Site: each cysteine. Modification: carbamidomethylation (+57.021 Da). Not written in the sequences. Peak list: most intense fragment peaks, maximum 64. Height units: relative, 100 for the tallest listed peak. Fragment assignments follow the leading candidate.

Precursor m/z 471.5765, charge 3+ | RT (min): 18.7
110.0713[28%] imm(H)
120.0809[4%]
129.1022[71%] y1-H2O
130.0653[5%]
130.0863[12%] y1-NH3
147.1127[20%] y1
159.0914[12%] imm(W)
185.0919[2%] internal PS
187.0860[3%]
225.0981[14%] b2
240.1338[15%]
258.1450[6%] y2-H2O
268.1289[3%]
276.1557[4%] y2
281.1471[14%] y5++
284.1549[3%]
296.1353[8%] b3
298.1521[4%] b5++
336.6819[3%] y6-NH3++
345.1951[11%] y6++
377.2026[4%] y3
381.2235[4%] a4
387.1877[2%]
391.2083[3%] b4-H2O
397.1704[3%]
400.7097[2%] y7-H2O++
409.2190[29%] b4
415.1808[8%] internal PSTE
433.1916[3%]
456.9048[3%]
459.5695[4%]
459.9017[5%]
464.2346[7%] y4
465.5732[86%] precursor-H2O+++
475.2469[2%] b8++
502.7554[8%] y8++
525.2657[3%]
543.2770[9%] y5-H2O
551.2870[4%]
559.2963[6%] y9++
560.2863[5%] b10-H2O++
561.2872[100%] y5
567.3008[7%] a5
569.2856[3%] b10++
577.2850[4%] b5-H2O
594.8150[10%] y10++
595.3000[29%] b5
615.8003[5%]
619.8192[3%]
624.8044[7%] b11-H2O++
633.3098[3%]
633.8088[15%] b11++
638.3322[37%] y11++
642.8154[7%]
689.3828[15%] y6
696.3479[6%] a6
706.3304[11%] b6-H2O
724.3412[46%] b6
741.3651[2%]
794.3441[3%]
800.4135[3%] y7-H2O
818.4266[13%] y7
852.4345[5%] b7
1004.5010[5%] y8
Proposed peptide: HSALWEKPSTEK
Posterior probability: 99%
Mods: none | Elemental formula: C63H97N17O20 | Calculated monoisotopic mass: 1411.7096 Da | Mass error: -1.3 ppm | Explained intensity: 89% | Neutral mass: 1411.708 Da

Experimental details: Peptide fragmentation: HCD. Material: synthetic peptides.